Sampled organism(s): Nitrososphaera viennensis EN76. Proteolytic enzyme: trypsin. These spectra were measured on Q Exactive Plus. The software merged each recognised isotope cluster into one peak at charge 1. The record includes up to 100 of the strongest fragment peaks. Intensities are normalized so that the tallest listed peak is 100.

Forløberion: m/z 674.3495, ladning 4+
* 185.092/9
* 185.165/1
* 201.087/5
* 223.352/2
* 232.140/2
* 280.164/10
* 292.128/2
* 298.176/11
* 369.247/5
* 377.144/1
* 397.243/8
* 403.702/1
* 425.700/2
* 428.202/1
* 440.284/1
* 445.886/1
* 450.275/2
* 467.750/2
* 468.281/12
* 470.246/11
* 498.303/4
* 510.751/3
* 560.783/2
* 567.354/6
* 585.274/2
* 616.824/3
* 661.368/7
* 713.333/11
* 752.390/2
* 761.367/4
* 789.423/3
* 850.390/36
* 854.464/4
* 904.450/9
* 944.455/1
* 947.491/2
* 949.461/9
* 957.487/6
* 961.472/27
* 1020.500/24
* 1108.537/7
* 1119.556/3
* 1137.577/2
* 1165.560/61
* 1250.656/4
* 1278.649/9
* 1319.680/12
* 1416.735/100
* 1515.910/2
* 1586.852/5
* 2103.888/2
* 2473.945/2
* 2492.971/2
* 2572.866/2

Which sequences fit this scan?
VRELYQDGFGIPSLVAVHQDHTGR
Probability correct: 99%

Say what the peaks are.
{"int. PS": 185.092, "y2": 232.140, "int. IPS-18": 280.164, "int. YQ": 292.128, "int. IPS": 298.176, "int. DGFG": 377.144, "int. PSLV": 397.243, "y7^2": 425.700, "int. PSLVA": 468.281, "y4": 470.246, "b4": 498.303, "y9^2": 510.751, "y5": 585.274, "y11^2": 616.824, "b5": 661.368, "y6": 713.333, "b6": 789.423, "y7": 850.390, "b7": 904.450, "b8-17": 944.455, "y8": 949.461, "b8": 961.472, "y9": 1020.500, "b9": 1108.537, "y10": 1119.556, "b10": 1165.560, "a11": 1250.656, "b11": 1278.649, "y12": 1319.680, "y13": 1416.735, "y15": 1586.852}

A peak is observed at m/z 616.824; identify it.
m/z 616.824 is assigned as y11^2, that is, the last 11 residues (LVAVHQDHTGR), charge 2+.

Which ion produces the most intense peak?
m/z 1416.735 is assigned as y13, that is, the last 13 residues (PSLVAVHQDHTGR), charge 1+.